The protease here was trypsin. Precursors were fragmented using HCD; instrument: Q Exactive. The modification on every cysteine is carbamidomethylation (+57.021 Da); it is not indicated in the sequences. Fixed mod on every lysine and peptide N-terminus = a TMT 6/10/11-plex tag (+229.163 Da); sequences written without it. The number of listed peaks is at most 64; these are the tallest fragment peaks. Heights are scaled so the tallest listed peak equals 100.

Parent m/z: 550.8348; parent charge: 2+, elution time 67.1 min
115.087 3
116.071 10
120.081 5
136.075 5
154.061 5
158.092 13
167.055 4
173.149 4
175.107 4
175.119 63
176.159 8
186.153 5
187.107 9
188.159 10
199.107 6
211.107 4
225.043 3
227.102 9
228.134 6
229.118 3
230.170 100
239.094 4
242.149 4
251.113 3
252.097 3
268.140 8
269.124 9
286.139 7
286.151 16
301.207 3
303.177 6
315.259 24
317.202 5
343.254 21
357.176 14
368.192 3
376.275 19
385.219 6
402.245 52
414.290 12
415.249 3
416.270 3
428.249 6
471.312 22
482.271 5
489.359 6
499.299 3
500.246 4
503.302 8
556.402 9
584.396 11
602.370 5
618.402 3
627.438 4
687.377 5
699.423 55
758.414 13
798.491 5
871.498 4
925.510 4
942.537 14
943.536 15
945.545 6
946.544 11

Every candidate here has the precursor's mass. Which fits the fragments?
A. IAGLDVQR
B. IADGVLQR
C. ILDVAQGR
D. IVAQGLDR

Answer: A

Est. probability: 0.99
Peak identities:
| m/z | ion |
|---|---|
| 230.170 | whole tag |
| 175.119 | y1 |
| 699.423 | b5 |
| 402.245 | y3 |
| 315.259 | a1 |
| 471.312 | b3 |
| 343.254 | b1 |
| 286.151 | y2-NH3 |
| 357.176 | int(AGLD) |
| 758.414 | y7 |
| 158.092 | y1-NH3 |
| 414.290 | b2 |
| 584.396 | b4 |
| 556.402 | a4 |
| 286.139 | int(GLD) |
| 228.134 | int(VQ) |
| 385.219 | y3-NH3 |
| 303.177 | y2 |
| 798.491 | b6 |
| 687.377 | y6 |
| 242.149 | int(AGL) |
| 500.246 | y4-NH3 |
| 229.118 | int(LD) |